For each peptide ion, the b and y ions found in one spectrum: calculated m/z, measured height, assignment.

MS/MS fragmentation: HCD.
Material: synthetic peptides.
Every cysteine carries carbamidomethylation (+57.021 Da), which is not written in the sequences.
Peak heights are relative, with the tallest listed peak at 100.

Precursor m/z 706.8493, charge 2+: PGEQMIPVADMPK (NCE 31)
- m/z=757.391, height=100.0, annotation=y7
- m/z=244.166, height=78.1, annotation=y2
- m/z=147.113, height=63.4, annotation=y1
- m/z=284.124, height=54.2, annotation=b3
- m/z=543.223, height=49.7, annotation=b5
- m/z=412.183, height=48.5, annotation=b4
- m/z=155.081, height=34.7, annotation=b2
- m/z=656.307, height=31.0, annotation=b6
- m/z=375.206, height=30.2, annotation=y3
- m/z=870.475, height=26.3, annotation=y8
- m/z=561.270, height=15.7, annotation=y5
- m/z=1315.638, height=11.9, annotation=y12
- m/z=490.233, height=11.6, annotation=y4
- m/z=1001.516, height=11.0, annotation=y9
- m/z=1129.574, height=6.0, annotation=y10
- m/z=1038.492, height=4.5, annotation=b10
- m/z=658.323, height=4.1, annotation=y12++
- m/z=379.199, height=3.7, annotation=y7++
- m/z=660.339, height=3.6, annotation=y6
- m/z=753.360, height=2.1, annotation=b7
- m/z=1169.533, height=1.3, annotation=b11

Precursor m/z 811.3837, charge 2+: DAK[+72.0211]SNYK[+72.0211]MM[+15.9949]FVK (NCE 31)
- m/z=387.187, height=100.0, annotation=b3
- m/z=147.113, height=62.9, annotation=y1
- m/z=1235.580, height=49.0, annotation=y9
- m/z=187.071, height=47.2, annotation=b2
- m/z=1148.548, height=42.5, annotation=y8
- m/z=474.219, height=26.6, annotation=b4
- m/z=671.326, height=25.6, annotation=y5
- m/z=393.250, height=22.4, annotation=y3
- m/z=1034.505, height=17.3, annotation=y7
- m/z=540.285, height=14.1, annotation=y4
- m/z=871.442, height=13.9, annotation=y6
- m/z=246.181, height=10.3, annotation=y2
- m/z=1435.696, height=8.3, annotation=y10
- m/z=753.870, height=7.6, annotation=y11++
- m/z=618.294, height=4.3, annotation=y9++
- m/z=751.326, height=3.9, annotation=b6
- m/z=951.442, height=2.8, annotation=b7

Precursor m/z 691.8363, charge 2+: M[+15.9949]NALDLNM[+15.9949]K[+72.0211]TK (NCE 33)
- m/z=262.086, height=100.0, annotation=b2
- m/z=333.123, height=95.4, annotation=b3
- m/z=937.466, height=75.9, annotation=y7
- m/z=1050.550, height=58.1, annotation=y8
- m/z=822.439, height=37.3, annotation=y6
- m/z=709.355, height=34.8, annotation=y5
- m/z=1121.587, height=25.3, annotation=y9
- m/z=448.277, height=21.0, annotation=y3
- m/z=147.113, height=20.4, annotation=y1
- m/z=595.312, height=12.9, annotation=y4
- m/z=248.160, height=10.3, annotation=y2
- m/z=561.234, height=8.6, annotation=b5
- m/z=1235.630, height=7.1, annotation=y10
- m/z=674.318, height=4.8, annotation=b6
- m/z=446.207, height=4.1, annotation=b4
- m/z=525.779, height=2.1, annotation=y8++
- m/z=788.361, height=1.5, annotation=b7

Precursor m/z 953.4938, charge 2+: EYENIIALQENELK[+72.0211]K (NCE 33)
- m/z=1144.621, height=100.0, annotation=y9
- m/z=1257.705, height=78.5, annotation=y10
- m/z=1073.584, height=46.3, annotation=y8
- m/z=960.500, height=33.0, annotation=y7
- m/z=347.229, height=32.5, annotation=y2
- m/z=649.283, height=29.2, annotation=b5
- m/z=147.113, height=25.9, annotation=y1
- m/z=536.199, height=23.7, annotation=b4
- m/z=832.441, height=22.6, annotation=y6
- m/z=293.113, height=22.5, annotation=b2
- m/z=703.398, height=22.4, annotation=y5
- m/z=460.313, height=20.4, annotation=y3
- m/z=422.156, height=12.5, annotation=b3
- m/z=1484.832, height=7.1, annotation=y12
- m/z=1370.789, height=6.1, annotation=y11
- m/z=589.356, height=5.9, annotation=y4
- m/z=1613.875, height=4.6, annotation=y13
- m/z=833.404, height=4.3, annotation=b7
- m/z=762.367, height=3.2, annotation=b6

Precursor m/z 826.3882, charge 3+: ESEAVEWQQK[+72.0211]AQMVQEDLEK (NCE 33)
- m/z=860.436, height=100.0, annotation=y7
- m/z=761.368, height=85.3, annotation=y6
- m/z=1190.572, height=84.2, annotation=y10
- m/z=991.477, height=81.1, annotation=y8
- m/z=417.162, height=63.8, annotation=b4
- m/z=633.309, height=63.8, annotation=y5
- m/z=504.266, height=62.9, annotation=y4
- m/z=1119.535, height=61.1, annotation=y9
- m/z=346.124, height=42.8, annotation=b3
- m/z=389.239, height=31.8, annotation=y3
- m/z=147.113, height=31.6, annotation=y1
- m/z=516.230, height=31.2, annotation=b5
- m/z=645.273, height=29.0, annotation=b6
- m/z=217.082, height=28.8, annotation=b2
- m/z=276.155, height=27.3, annotation=y2
- m/z=831.352, height=22.0, annotation=b7
- m/z=1390.688, height=20.4, annotation=y11
- m/z=1087.469, height=14.9, annotation=b9
- m/z=1101.505, height=10.9, annotation=b18++
- m/z=959.411, height=8.9, annotation=b8
- m/z=1518.747, height=8.5, annotation=y12
- m/z=1174.557, height=4.3, annotation=y19++
- m/z=317.158, height=3.3, annotation=y5++
- m/z=430.722, height=3.3, annotation=y7++

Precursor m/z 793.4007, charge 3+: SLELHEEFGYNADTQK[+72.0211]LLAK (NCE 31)
- m/z=218.150, height=100.0, annotation=y2
- m/z=147.113, height=96.9, annotation=y1
- m/z=1042.484, height=48.1, annotation=b9
- m/z=988.567, height=46.3, annotation=y8
- m/z=201.123, height=45.9, annotation=b2
- m/z=331.234, height=43.1, annotation=y3
- m/z=772.493, height=41.3, annotation=y6
- m/z=644.434, height=38.8, annotation=y5
- m/z=1059.604, height=35.3, annotation=y9
- m/z=580.309, height=34.5, annotation=b5
- m/z=985.463, height=34.0, annotation=b8
- m/z=838.394, height=32.2, annotation=b7
- m/z=330.166, height=21.1, annotation=b3
- m/z=695.817, height=19.8, annotation=b12++
- m/z=873.540, height=18.9, annotation=y7
- m/z=1089.539, height=17.9, annotation=y18++
- m/z=437.274, height=15.6, annotation=y7++
- m/z=770.904, height=10.4, annotation=y13++
- m/z=444.318, height=9.9, annotation=y4
- m/z=1205.547, height=7.7, annotation=b10
- m/z=1024.484, height=6.9, annotation=b17++
- m/z=1173.647, height=6.0, annotation=y10
- m/z=1390.627, height=6.0, annotation=b12
- m/z=709.352, height=4.9, annotation=b6
- m/z=835.425, height=4.8, annotation=y14++
- m/z=1025.018, height=3.9, annotation=y17++
- m/z=587.327, height=3.8, annotation=y10++
- m/z=521.746, height=3.5, annotation=b9++
- m/z=1336.711, height=3.1, annotation=y11
- m/z=1505.654, height=1.5, annotation=b13

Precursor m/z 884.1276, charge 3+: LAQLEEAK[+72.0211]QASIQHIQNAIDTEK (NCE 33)
- m/z=313.187, height=100.0, annotation=b3
- m/z=1169.598, height=54.0, annotation=y20++
- m/z=1113.056, height=44.9, annotation=y19++
- m/z=492.230, height=44.5, annotation=y4
- m/z=377.203, height=41.0, annotation=y3
- m/z=185.128, height=40.8, annotation=b2
- m/z=1168.596, height=38.6, annotation=y10
- m/z=984.013, height=32.5, annotation=y17++
- m/z=1031.537, height=31.3, annotation=y9
- m/z=1048.535, height=30.8, annotation=y18++
- m/z=948.495, height=30.5, annotation=y16++
- m/z=918.453, height=29.8, annotation=y8
- m/z=147.113, height=25.1, annotation=y1
- m/z=784.407, height=24.5, annotation=y14++
- m/z=1296.654, height=20.9, annotation=y11
- m/z=1496.770, height=19.9, annotation=y13
- m/z=790.394, height=18.2, annotation=y7
- m/z=748.889, height=17.6, annotation=y13++
- m/z=1567.807, height=17.5, annotation=y14
- m/z=605.314, height=15.1, annotation=y5
- m/z=426.271, height=14.9, annotation=b4
- m/z=848.437, height=13.9, annotation=y15++
- m/z=676.351, height=12.5, annotation=y6
- m/z=584.801, height=12.3, annotation=y10++
- m/z=1409.738, height=9.8, annotation=y12
- m/z=276.155, height=9.5, annotation=y2
- m/z=1695.866, height=6.8, annotation=y15
- m/z=555.314, height=6.0, annotation=b5
- m/z=684.356, height=5.5, annotation=b6
- m/z=955.509, height=4.0, annotation=b8
- m/z=755.393, height=3.8, annotation=b7
- m/z=1269.146, height=3.7, annotation=y22++
- m/z=930.994, height=3.1, annotation=b16++
- m/z=705.373, height=3.0, annotation=y12++
- m/z=648.831, height=2.4, annotation=y11++

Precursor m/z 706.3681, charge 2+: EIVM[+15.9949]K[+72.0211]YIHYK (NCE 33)
- m/z=147.113, height=100.0, annotation=y1
- m/z=447.235, height=49.8, annotation=y3
- m/z=310.176, height=38.5, annotation=y2
- m/z=923.499, height=36.8, annotation=y6
- m/z=243.134, height=34.8, annotation=b2
- m/z=723.382, height=21.9, annotation=y5
- m/z=1169.602, height=17.4, annotation=y8
- m/z=1070.534, height=15.8, annotation=y7
- m/z=560.319, height=14.0, annotation=y4
- m/z=535.771, height=13.2, annotation=y7++
- m/z=585.305, height=9.3, annotation=y8++
- m/z=342.202, height=7.9, annotation=b3
- m/z=633.315, height=6.3, annotation=b9++

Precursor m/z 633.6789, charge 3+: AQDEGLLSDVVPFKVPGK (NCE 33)
- m/z=301.187, height=100.0, annotation=y3
- m/z=772.472, height=96.3, annotation=y7
- m/z=200.103, height=44.8, annotation=b2
- m/z=147.113, height=42.0, annotation=y1
- m/z=386.739, height=35.8, annotation=y7++
- m/z=871.540, height=21.5, annotation=y8
- m/z=315.130, height=20.3, annotation=b3
- m/z=1172.667, height=20.1, annotation=y11
- m/z=400.255, height=17.4, annotation=y4
- m/z=1285.751, height=12.8, annotation=y12
- m/z=204.134, height=11.9, annotation=y2
- m/z=929.421, height=10.9, annotation=b9
- m/z=970.608, height=10.4, annotation=y9
- m/z=675.419, height=10.2, annotation=y6
- m/z=543.321, height=9.8, annotation=y10++
- m/z=1085.635, height=9.1, annotation=y10
- m/z=614.278, height=7.3, annotation=b6
- m/z=528.350, height=7.0, annotation=y5
- m/z=728.432, height=5.3, annotation=y14++
- m/z=586.837, height=5.1, annotation=y11++
- m/z=643.379, height=5.0, annotation=y12++
- m/z=727.362, height=4.5, annotation=b7
- m/z=436.274, height=4.2, annotation=y8++

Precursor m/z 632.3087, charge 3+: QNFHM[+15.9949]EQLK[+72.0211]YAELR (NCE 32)
- m/z=175.119, height=100.0, annotation=y1
- m/z=488.283, height=87.4, annotation=y4
- m/z=288.203, height=80.7, annotation=y2
- m/z=417.246, height=55.9, annotation=y3
- m/z=651.346, height=29.1, annotation=y5
- m/z=611.327, height=25.3, annotation=y9++
- m/z=851.462, height=24.1, annotation=y6
- m/z=390.177, height=11.0, annotation=b3
- m/z=243.109, height=10.0, annotation=b2
- m/z=1044.457, height=9.9, annotation=b8
- m/z=964.546, height=9.3, annotation=y7
- m/z=803.314, height=7.7, annotation=b6
- m/z=860.904, height=5.1, annotation=b13++
- m/z=684.845, height=3.4, annotation=y10++
- m/z=426.235, height=2.6, annotation=y6++
- m/z=931.373, height=2.1, annotation=b7
- m/z=804.362, height=1.2, annotation=b12++

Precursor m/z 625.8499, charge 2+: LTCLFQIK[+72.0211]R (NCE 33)
- m/z=763.446, height=100.0, annotation=y5
- m/z=175.119, height=54.8, annotation=y1
- m/z=876.530, height=50.1, annotation=y6
- m/z=616.378, height=41.8, annotation=y4
- m/z=488.319, height=23.5, annotation=y3
- m/z=215.139, height=15.6, annotation=b2
- m/z=375.235, height=15.0, annotation=y2

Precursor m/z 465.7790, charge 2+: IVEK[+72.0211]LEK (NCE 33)
- m/z=718.398, height=100.0, annotation=y5
- m/z=817.467, height=73.2, annotation=y6
- m/z=389.239, height=27.1, annotation=y3
- m/z=589.356, height=26.2, annotation=y4
- m/z=213.160, height=17.9, annotation=b2
- m/z=147.113, height=16.7, annotation=y1
- m/z=276.155, height=15.8, annotation=y2
- m/z=542.318, height=6.2, annotation=b4
- m/z=342.202, height=3.8, annotation=b3

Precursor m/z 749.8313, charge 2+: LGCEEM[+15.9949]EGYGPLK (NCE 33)
- m/z=414.271, height=100.0, annotation=y4
- m/z=634.356, height=67.3, annotation=y6
- m/z=147.113, height=59.5, annotation=y1
- m/z=1039.476, height=58.8, annotation=y9
- m/z=357.250, height=50.0, annotation=y3
- m/z=1168.519, height=47.9, annotation=y10
- m/z=763.398, height=45.6, annotation=y7
- m/z=910.434, height=36.8, annotation=y8
- m/z=171.113, height=35.5, annotation=b2
- m/z=577.334, height=23.2, annotation=y5
- m/z=260.197, height=15.6, annotation=y2